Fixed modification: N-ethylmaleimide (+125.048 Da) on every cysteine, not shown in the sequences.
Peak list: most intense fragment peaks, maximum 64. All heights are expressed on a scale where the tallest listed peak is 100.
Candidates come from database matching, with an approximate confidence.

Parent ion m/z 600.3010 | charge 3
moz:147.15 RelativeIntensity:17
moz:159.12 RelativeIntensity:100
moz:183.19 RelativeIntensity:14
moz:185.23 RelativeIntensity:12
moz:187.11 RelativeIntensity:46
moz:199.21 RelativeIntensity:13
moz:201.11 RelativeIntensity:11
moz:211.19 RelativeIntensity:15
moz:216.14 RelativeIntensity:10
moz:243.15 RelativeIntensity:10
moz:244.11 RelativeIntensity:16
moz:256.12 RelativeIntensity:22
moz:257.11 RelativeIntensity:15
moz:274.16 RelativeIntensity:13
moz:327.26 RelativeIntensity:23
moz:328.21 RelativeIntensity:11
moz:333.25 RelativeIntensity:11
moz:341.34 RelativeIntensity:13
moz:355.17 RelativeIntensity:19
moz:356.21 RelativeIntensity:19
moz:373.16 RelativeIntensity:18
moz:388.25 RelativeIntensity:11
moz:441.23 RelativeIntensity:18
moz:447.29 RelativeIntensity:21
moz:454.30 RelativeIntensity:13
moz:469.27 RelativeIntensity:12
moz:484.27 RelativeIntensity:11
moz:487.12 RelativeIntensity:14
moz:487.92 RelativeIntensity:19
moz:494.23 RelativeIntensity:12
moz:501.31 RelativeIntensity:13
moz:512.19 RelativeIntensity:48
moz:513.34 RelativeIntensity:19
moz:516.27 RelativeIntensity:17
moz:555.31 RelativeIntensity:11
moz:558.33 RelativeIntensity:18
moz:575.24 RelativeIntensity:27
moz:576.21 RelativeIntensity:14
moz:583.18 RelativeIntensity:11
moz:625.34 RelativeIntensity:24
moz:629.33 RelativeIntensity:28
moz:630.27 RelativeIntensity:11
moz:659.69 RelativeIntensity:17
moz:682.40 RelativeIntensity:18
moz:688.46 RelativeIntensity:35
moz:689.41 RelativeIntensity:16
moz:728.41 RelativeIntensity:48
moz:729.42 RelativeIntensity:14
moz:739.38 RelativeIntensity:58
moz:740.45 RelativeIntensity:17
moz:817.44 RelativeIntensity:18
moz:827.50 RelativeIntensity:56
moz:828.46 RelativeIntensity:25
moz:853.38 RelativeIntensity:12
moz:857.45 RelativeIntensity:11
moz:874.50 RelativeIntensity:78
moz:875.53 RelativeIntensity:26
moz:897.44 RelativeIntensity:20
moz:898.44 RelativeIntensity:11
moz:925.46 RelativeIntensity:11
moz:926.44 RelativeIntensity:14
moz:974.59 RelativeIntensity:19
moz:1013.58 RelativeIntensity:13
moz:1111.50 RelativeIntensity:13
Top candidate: (+42.01)-HFNALGGWGELQNSVK
ID confidence: fairly high, 85%
Calculated monoisotopic mass: 1797.8798 Da
Error: +0.7 ppm
Backbone bonds with an ion: 13 of 15
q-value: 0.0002
From protein: Leukotriene A-4 hydrolase (LTA4H, P09960)
Location: 340-355
Protein's organism: Homo sapiens
Neutral mass: 1797.881 Da
Stretches of unproven order: H1-F2, S14-V15
Peaks accounted for:
* 159.12 = imm(W)
* 874.50 = y8
* 739.38 = b7
* 512.19 = b4
* 688.46 = y6
* 575.24 = y5
* 875.53 = y8 isotope
* 625.34 = b5
* 327.26 = b2
* 447.29 = y4
* 513.34 = b4 isotope
* 558.33 = y5-17
* 817.44 = y7
* 441.23 = b3
* 682.40 = b6
* 147.15 = y1
* 740.45 = b7 isotope
* 689.41 = y6 isotope
* 1111.50 = b10
* 454.30 = b8-18^2+
* 494.23 = b4-18
* 484.27 = a4
* 925.46 = b8
* 333.25 = y3
* 857.45 = y8-17

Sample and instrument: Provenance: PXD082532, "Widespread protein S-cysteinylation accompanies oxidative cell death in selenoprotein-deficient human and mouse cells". Species in the dataset: Homo sapiens and Mus musculus. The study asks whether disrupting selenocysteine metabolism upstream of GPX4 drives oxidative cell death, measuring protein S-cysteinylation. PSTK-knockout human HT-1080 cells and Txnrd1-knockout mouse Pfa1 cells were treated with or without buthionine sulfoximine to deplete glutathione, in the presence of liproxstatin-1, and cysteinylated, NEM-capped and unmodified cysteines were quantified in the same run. Sample details: extract: in-gel tryptic digest. Digestion: trypsin. The instrument in this experiment was Orbitrap Fusion Lumos; ions were fragmented by HCD. Fragments were measured at unit resolution, so match them within 0.5 m/z.